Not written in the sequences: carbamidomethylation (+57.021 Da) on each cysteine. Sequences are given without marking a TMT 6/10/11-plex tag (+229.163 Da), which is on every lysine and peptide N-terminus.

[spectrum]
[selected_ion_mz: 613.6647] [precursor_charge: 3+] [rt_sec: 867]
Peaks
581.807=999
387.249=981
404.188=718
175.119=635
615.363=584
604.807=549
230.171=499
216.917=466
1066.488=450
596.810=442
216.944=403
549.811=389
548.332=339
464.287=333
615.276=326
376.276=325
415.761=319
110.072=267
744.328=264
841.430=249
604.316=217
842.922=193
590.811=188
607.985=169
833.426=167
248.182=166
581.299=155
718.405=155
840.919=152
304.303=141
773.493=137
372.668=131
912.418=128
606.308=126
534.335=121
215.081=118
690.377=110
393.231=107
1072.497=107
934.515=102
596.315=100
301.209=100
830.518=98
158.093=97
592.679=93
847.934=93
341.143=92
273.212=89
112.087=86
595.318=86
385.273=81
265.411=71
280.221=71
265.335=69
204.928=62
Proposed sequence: KADGPPAPQDGGDR - 90%
Modifications: only the fixed ones
Error: +1.9 ppm
Protein match: TBC1 domain family, member 10b (Predicted) (Tbc1d10b, A6I9M3)
Protein positions: 771-784
Taxon: Rattus norvegicus
Order taken from the database: K1-D3, P6-A7, P8-D10, G11-D13
Matched peaks: 387.249 b3 2+, 404.188 y4, 175.119 y1, 230.171 intact tag, 1066.488 y11, 548.332 b7 2+, 464.287 b5 2+, 415.761 b4 2+, 744.328 y7, 607.985 precursor-NH3 3+, 718.405 b10 2+, 773.493 b3, 372.668 y7 2+, 912.418 y9, 830.518 b4, 158.093 y1-NH3, 341.143 PQD internal, 112.087 immonium R-NH3

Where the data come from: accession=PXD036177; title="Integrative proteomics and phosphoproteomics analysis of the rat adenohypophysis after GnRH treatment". Species: Rattus norvegicus. The peptides come from proteins digested with trypsin. Run on Q Exactive HF, fragmented with HCD.